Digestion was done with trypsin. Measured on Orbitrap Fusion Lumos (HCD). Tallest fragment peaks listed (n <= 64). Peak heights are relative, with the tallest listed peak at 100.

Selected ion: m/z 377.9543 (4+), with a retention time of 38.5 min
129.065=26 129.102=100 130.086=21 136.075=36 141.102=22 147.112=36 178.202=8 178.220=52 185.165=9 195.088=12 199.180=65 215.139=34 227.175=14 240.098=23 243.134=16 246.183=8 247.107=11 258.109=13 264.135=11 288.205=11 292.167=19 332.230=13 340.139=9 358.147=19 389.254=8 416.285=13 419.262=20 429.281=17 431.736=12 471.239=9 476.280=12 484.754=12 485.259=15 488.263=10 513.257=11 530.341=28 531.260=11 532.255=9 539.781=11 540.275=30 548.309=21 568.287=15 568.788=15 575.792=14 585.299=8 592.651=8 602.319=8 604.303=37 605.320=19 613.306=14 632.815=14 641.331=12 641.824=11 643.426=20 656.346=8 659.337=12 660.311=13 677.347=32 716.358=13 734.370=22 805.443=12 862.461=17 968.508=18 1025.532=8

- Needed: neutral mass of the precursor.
  Multiplying (m/z − 1.00728) by 4 gives a neutral mass of 1507.788 Da.

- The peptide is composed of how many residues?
  Its length is 11 residues.

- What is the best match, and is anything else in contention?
    LLEQYKEESK[+114.0429]K (prob. 99%)

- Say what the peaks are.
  [(129.102, "y1-H2O"), (130.086, "y1-NH3"), (136.075, "immonium Y"), (147.112, "y1"), (199.180, "a2"), (227.175, "b2"), (389.254, "y2"), (431.736, "y6(2+)"), (476.280, "y3"), (513.257, "y7(2+)"), (568.287, "y8-H2O(2+)"), (568.788, "y8-NH3(2+)"), (605.320, "y4"), (632.815, "y9-H2O(2+)"), (641.824, "y9(2+)"), (716.358, "y5-H2O"), (734.370, "y5"), (862.461, "y6"), (1025.532, "y7")]

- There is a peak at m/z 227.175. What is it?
  m/z 227.175 is due to b2, that is, the first 2 residues (LL), charge 1+.